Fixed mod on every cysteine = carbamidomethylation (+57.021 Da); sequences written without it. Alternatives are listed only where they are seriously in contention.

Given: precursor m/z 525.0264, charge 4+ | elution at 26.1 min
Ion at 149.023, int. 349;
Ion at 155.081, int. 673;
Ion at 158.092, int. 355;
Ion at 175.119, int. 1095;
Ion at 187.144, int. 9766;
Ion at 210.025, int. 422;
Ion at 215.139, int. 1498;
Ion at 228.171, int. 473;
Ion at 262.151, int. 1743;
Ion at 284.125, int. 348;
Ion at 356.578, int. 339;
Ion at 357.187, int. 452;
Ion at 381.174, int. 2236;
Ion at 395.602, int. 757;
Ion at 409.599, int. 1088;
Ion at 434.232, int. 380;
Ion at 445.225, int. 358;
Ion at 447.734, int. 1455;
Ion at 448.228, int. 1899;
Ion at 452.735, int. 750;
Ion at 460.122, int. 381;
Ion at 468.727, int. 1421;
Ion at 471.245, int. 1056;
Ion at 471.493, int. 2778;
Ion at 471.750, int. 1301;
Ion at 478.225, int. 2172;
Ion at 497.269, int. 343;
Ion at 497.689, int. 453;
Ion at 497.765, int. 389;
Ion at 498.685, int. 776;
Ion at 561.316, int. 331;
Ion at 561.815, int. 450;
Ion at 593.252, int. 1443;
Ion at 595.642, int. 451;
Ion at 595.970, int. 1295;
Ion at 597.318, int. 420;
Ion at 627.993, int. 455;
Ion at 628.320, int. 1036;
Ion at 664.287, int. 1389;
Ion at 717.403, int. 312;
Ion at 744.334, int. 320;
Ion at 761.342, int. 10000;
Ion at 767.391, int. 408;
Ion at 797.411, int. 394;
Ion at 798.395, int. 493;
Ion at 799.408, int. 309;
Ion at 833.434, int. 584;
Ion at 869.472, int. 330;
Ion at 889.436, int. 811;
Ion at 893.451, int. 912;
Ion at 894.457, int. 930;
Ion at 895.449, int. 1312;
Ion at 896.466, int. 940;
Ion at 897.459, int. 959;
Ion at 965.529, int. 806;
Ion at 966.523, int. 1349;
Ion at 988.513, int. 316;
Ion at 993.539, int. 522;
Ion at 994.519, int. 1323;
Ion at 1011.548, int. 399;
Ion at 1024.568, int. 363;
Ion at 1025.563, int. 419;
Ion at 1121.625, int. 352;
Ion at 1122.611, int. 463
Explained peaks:
mz,ion
155.08,internal PG
158.09,y(1)-NH3
175.12,y(1)
187.14,a(2)
215.14,b(2)
228.17,internal VK
262.15,y(2)
284.13,internal PAD
381.17,y(7)++
445.23,y(8)++
471.49,y(17)++++
478.23,y(4)
593.25,y(5)
595.97,y(16)+++
628.32,y(17)+++
664.29,y(6)
717.40,b(13)++
761.34,y(7)
889.44,y(8)
893.45,y(16)++
988.51,y(9)
Possible sequences: {"TLPGMN[Deamidated]RPIQVKPADSESR": "50%", "TLPGMNRPIQ[Deamidated]VKPADSESR": "40%"}
Precursor neutral mass: 2096.076 Da

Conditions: The sample material stems from Homo sapiens. The sample: method: Orbitrap Fusion Lumos, label-free. Protease used: trypsin. Fragmentation used: HCD.